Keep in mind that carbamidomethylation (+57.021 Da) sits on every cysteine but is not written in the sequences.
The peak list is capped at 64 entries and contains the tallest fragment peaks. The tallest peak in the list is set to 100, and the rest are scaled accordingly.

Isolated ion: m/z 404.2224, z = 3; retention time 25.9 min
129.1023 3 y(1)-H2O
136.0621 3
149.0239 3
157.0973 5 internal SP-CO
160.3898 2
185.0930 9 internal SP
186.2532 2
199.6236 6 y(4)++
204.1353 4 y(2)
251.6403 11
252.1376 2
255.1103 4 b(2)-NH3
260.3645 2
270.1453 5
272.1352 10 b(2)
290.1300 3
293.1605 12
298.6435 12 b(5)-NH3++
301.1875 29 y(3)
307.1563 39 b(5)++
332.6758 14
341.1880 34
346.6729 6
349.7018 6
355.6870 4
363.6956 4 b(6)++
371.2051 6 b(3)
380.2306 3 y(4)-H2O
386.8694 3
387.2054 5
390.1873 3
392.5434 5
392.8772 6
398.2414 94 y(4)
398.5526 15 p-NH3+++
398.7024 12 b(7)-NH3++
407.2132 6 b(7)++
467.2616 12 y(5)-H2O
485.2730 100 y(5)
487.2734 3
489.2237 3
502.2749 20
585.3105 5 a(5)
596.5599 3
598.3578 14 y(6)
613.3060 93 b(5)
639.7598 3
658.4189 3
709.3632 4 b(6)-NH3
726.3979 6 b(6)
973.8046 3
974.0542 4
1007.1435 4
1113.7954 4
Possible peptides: {"DRVNQLSPPGK": 0.99}
Mods: none | Calculated mass: 1209.6466 Da | Precursor error: -1.0 ppm | Share of listed intensity explained: 73% | Protein's organism: Homo sapiens | Residues whose order the peaks leave open: D1-R2, N4-Q5, G10-K11

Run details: Sample source (organism): Homo sapiens. Proteins were subjected to digestion with trypsin. Fragmentation mode: HCD.